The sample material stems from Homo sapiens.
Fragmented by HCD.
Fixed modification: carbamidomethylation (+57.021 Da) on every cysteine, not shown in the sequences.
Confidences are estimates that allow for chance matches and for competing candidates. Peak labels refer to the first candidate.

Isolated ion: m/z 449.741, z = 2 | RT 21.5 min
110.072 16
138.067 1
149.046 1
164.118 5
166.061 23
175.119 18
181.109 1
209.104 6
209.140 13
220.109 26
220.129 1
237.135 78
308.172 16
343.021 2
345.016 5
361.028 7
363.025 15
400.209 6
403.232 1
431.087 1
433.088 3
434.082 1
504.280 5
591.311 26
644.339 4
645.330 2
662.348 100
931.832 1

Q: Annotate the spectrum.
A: y6 (662.348), b2 (237.135), y5 (591.311), y1 (175.119), b3 (308.172), imm(H) (110.072), a2 (209.140), HA internal (209.104), y7^2 (400.209), y4 (504.280), y6-H2O (644.339), y3 (403.232), HA-CO internal (181.109)

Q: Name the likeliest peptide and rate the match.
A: VHASTLDR (99%)

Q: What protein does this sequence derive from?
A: Zinc finger CCHC domain-containing protein 14 (ZCCHC14, Q8WYQ9), residues 597 to 604.

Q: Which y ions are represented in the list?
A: y1, y3, y4, y5, y6 and y7.

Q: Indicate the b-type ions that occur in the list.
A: b2 and b3.

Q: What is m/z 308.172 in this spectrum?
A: m/z 308.172 = b3; the first 3 residues (VHA), charge 1+.